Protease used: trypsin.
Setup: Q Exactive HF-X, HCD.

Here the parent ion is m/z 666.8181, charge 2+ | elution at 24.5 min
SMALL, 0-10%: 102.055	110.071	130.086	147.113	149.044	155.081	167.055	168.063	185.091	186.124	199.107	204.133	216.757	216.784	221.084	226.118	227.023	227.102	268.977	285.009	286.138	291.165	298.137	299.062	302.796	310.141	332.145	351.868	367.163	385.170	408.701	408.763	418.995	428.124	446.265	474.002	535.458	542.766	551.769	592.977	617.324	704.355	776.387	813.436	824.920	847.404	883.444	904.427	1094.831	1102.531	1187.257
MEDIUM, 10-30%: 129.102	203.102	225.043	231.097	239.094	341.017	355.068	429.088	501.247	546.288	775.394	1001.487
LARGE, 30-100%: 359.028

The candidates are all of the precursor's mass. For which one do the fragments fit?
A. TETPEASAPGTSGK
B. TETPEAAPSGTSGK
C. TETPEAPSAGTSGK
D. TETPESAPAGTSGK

Choose A, TETPEASAPGTSGK.

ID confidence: very high
Annotated peaks: y1 147.113 | y2 204.133 | y3 291.165 | y6 546.288 | y7 617.324 | y8 704.355 | y9 775.394 | y10 904.427 | y11 1001.487 | y11²⁺ 501.247 | y12 1102.531 | y12²⁺ 551.769 | b2 231.097 | b3 332.145 | y1-H2O 129.102 | y1-NH3 130.086 | y2-H2O 186.124 | y12-H2O²⁺ 542.766 | a2 203.102 | int. APG 226.118 | int. PEA 298.137 | int. PEAS 385.170 | E immonium 102.055